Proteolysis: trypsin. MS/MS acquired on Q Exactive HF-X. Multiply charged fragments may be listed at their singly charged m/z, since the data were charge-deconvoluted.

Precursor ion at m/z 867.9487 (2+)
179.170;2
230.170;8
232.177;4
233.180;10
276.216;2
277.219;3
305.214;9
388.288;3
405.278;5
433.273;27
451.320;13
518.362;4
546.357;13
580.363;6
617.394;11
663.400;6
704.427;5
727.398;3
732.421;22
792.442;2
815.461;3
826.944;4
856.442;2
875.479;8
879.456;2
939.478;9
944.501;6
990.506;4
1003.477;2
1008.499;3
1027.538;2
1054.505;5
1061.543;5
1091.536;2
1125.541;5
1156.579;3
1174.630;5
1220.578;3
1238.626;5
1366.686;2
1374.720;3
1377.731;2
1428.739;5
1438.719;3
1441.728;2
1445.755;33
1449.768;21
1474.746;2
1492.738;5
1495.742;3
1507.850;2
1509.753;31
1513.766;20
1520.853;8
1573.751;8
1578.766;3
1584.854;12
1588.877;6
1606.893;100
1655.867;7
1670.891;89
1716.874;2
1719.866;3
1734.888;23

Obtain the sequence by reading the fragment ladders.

Neutral mass 1733.883 Da (precursor m/z 867.9487, 2+).

y series read C-terminus first; origin at water plus a proton (19.018):
y1 451.320: +432.302 = K(+304.21)
y2 580.363: +129.043 = E
y3 727.398: +147.035 = M(+15.99)
y4 856.442: +129.044 = E
y5 1003.477: +147.035 = M(+15.99)
Step from the final y ion to the whole peptide (MH+): 731.41 = a gap, left open

b series read N-terminus first; origin at a proton (1.007):
b1 433.273: +432.266 = Q with the terminal +304.21
b2 546.357: +113.084 = L/I
b3 617.394: +71.037 = A
b4 732.421: +115.027 = D
b5 879.456: +147.035 = M(+15.99)
b6 1008.499: +129.043 = E
Interval from the last b ion to the full peptide (MH+ less H2O): 708.38 = a gap, left open

(tmtpro)-QLADM(ox)EM(ox)EK(tmtpro) matches; calculated mass 1733.883 Da. The ladders do not distinguish L from I.

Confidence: confident
Annotated peaks:
  305.214 intact tag
  405.278 a1
  433.273 b1
  451.320 y1
  518.362 a2
  546.357 b2
  580.363 y2
  617.394 b3
  663.400 y3-64
  704.427 a4
  727.398 y3
  732.421 b4
  792.442 y4-64
  815.461 b5-64
  856.442 y4
  879.456 b5
  939.478 y5-64
  944.501 b6-64
  1003.477 y5
  1008.499 b6
  1054.505 y6-64
  1091.536 b7-64
  1125.541 y7-64
  1220.578 b8-64
  1238.626 y8-64
  1734.888 p